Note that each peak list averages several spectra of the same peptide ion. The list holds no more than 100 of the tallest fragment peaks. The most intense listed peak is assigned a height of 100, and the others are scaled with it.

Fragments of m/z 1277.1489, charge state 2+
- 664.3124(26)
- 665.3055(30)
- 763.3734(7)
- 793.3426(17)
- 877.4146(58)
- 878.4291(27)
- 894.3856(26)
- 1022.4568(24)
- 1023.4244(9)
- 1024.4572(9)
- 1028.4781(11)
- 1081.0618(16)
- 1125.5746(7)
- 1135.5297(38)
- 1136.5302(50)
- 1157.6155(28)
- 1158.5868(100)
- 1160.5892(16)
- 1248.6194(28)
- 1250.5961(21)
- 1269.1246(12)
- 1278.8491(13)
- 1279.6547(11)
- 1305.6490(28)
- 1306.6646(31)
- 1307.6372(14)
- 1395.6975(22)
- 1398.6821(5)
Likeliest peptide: LYQMQETGALLFPAINVN(deam)DSVTK (85%) / LYQMQETGALLFPAIN(deam)VNDSVTK (5%)
Mods: deamidation on N18 | Molecular formula: C114H181N27O37S | Calculated monoisotopic mass: 2552.2832 Da | Intensity explained: 71% | Order not shown by the fragments: L1-Q5, G8-A9, P13-I15, V17-K23
Explained peaks for the leading candidate: {"664.3124": "b5", "763.3734": "y7", "793.3426": "b6", "877.4146": "y8", "878.4291": "y8 13C", "894.3856": "b7", "1022.4568": "b9", "1135.5297": "b10", "1136.5302": "b10 13C", "1158.5868": "y11", "1248.6194": "b11", "1305.6490": "y12", "1306.6646": "y12 13C", "1395.6975": "b12"}

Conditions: Derived from Zea mays. Tandem mass spectra were obtained by CID.